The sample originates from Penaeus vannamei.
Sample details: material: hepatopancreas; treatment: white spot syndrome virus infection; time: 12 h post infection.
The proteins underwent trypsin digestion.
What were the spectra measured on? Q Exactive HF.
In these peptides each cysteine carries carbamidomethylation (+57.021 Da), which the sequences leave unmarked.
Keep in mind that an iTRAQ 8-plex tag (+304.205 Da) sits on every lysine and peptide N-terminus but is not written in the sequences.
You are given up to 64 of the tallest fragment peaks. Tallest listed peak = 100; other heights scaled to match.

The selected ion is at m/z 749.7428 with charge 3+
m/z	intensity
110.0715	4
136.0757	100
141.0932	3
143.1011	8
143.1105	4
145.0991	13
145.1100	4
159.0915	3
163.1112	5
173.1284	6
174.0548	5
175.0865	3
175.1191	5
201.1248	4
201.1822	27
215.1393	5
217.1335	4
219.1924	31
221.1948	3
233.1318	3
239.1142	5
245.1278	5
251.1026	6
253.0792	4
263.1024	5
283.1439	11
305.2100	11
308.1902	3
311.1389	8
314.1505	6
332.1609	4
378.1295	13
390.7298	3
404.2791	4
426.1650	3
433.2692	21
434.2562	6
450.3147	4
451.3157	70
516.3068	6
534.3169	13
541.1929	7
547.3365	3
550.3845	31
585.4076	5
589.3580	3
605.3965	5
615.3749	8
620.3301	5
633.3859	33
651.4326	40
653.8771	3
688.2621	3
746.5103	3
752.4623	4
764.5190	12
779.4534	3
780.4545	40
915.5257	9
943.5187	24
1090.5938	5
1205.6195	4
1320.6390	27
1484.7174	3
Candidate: QTVFYFDDYLTVK
Confidence in the match: almost certain, 99%
Alternatives: none
Elemental formula: C93[13C]14H159N21[15N]2O29; Explained intensity: 72%; Backbone bonds with an ion: 12 of 12; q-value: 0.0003; Measured neutral mass: 2246.207 Da
Annotated peaks: 451.3157 (y1); 550.3845 (y2); 651.4326 (y3); 764.5190 (y4); 433.2692 (b1); 534.3169 (b2); 633.3859 (b3); 780.4545 (b4); 943.5187 (b5); 1090.5938 (b6); 1205.6195 (b7); 1320.6390 (b8); 746.5103 (y4-H2O); 516.3068 (b2-H2O); 615.3749 (b3-H2O); 605.3965 (a3); 752.4623 (a4); 915.5257 (a5); 173.1284 (int. TV-CO); 201.1248 (int. TV); 215.1393 (int. LT); 263.1024 (int. FD); 283.1439 (int. FY-CO); 311.1389 (int. FY); 378.1295 (int. FDD); 426.1650 (int. YFD); 541.1929 (int. YFDD); 136.0757 (Y immonium); 305.2100 (tag ion)